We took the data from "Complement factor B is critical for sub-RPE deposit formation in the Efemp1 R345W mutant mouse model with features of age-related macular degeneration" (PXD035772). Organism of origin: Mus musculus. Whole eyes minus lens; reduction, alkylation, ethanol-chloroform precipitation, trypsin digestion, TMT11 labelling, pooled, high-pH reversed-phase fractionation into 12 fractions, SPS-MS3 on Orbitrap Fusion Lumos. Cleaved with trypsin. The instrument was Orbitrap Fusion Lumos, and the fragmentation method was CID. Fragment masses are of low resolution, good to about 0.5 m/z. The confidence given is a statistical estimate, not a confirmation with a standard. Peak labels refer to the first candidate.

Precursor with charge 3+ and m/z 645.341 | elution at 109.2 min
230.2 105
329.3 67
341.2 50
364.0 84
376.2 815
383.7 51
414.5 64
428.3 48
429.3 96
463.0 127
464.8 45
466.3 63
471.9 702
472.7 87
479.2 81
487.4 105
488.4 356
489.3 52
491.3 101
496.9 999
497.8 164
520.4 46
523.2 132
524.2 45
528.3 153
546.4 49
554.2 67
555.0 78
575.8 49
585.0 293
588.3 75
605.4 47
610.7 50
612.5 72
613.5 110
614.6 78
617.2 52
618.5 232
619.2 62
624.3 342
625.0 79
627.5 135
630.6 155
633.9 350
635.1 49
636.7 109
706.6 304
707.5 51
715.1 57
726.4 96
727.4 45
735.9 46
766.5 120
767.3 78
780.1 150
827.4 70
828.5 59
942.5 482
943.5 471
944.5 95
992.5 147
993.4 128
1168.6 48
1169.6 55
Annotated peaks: 329.3 b1, 364.0 b4++, 376.2 y1, 383.7 y4++, 463.0 b6-H2O++, 466.3 b2, 471.9 b6++, 496.9 y6++, 520.4 b7++, 523.2 y2, 524.2 y2 13C, 554.2 y7++, 575.8 b8-H2O++, 585.0 b8++, 613.5 b3, 706.6 b10++, 726.4 b4, 727.4 b4 13C, 766.5 y4, 780.1 b11++, 827.4 b5, 942.5 b6, 992.5 y6, 1168.6 b8
Assignment: [TMT6plex]-VHFLTDPENEM[Oxidation]K[TMT6plex], probability 0.99
Formula: C80[13C]8H138N18[15N]2O26S; Intensity explained: 53%; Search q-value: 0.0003; Neutral mass: 1933.001 Da